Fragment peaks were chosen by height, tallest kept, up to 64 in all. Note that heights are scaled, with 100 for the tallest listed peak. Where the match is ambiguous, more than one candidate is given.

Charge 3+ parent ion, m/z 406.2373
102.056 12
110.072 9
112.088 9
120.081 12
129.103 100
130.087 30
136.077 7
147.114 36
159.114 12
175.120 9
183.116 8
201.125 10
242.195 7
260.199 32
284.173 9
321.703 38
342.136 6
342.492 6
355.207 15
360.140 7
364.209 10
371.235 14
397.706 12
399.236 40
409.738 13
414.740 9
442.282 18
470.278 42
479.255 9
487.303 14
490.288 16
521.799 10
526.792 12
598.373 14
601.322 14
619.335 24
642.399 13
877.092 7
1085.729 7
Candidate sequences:
  RIEAKETELK [almost certain, 99%]
Formula: C52H93N15O18 | Share of listed intensity explained: 73% | Cleavages seen: 7 of 9 | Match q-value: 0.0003 | From protein: Clp protease ClpC (C3Y92_06035, A0A4P6HI48) | Protein positions: 550-559 | Order taken from the database: R1-E3
Annotated peaks:
  102.056 E immonium
  112.088 R-NH3 immonium
  129.103 y(1)-H2O
  130.087 y(1)-NH3
  147.114 y(1)
  242.195 a(2)
  260.199 y(2)
  355.207 b(6)-H2O++
  360.140 internal ETE
  364.209 b(6)++
  371.235 a(3)
  399.236 b(3)
  409.738 y(7)++
  414.740 b(7)++
  442.282 a(4)
  470.278 b(4)
  479.255 b(8)++
  490.288 y(4)
  521.799 y(9)-H2O++
  526.792 b(9)-H2O++
  598.373 b(5)
  601.322 y(5)-H2O
  619.335 y(5)

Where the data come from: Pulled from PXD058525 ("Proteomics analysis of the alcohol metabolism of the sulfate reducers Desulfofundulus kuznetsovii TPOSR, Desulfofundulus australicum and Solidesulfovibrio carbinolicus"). Recorded for this sample: material: cells; genotype: wild type; treatment: electron donor: ethanol; dose: 20 mM; medium: sulfate basal medium with cobalt and vitamin B12; time: mid-exponential phase. Proteolytic enzyme: trypsin. MS instrument: Orbitrap Exploris 480 | fragmentation: HCD.